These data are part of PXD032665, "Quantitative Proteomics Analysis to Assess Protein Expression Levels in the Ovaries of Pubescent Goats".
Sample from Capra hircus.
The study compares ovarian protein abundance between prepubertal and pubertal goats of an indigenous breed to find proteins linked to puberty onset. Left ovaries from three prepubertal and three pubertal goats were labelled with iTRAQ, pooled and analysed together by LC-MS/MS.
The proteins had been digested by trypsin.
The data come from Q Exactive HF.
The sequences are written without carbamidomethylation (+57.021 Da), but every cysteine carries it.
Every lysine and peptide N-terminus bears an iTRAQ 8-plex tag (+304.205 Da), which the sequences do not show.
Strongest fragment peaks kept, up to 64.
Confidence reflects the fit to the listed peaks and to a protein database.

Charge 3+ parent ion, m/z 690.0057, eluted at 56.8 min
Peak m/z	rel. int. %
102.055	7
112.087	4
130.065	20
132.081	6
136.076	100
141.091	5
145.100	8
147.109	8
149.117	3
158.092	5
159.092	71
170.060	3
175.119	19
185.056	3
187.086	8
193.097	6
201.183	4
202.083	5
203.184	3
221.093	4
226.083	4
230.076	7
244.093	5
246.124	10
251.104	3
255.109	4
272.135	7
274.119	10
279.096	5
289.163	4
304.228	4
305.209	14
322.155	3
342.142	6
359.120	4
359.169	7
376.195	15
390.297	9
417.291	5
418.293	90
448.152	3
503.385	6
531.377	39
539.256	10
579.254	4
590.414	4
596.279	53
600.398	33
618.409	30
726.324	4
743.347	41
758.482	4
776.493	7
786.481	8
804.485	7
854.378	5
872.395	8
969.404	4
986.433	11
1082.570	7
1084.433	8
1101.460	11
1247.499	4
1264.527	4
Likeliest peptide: LISWYDNEFGYSNR, high
Mods: only the fixed ones; Calculated monoisotopic mass: 2067.0005 Da; Precursor error: -2.5 ppm; Share of listed intensity explained: 86%; Cleavages seen: 13 of 13; Observed mass: 2066.995 Da; Order taken from the database: none
Peak labels: 102.055 = Imm-E | 112.087 = Imm-R-NH3 | 136.076 = Imm-Y | 158.092 = y1-NH3 | 159.092 = Imm-W | 175.119 = y1 | 193.097 = internal-GY-CO | 202.083 = internal-SN | 221.093 = internal-GY | 226.083 = internal-NE-H2O | 230.076 = internal-DN | 244.093 = internal-NE | 246.124 = internal-SW-CO | 251.104 = internal-YS | 272.135 = y2-NH3 | 274.119 = internal-SW | 279.096 = internal-YD | 289.163 = y2 | 359.120 = internal-DNE | 359.169 = y3-NH3 | 376.195 = y3 | 390.297 = a1 | 418.293 = b1 | 503.385 = a2 | 531.377 = b2 | 539.256 = y4 | 579.254 = y5-NH3 | 590.414 = a3 | 596.279 = y5 | 600.398 = b3-H2O | 618.409 = b3 | 726.324 = y6-NH3 | 743.347 = y6 | 776.493 = a4 | 786.481 = b4-H2O | 804.485 = b4 | 854.378 = y7-H2O | 872.395 = y7 | 969.404 = y8-NH3 | 986.433 = y8 | 1082.570 = b6 | 1084.433 = y9-NH3 | 1101.460 = y9 | 1247.499 = y10-NH3 | 1264.527 = y10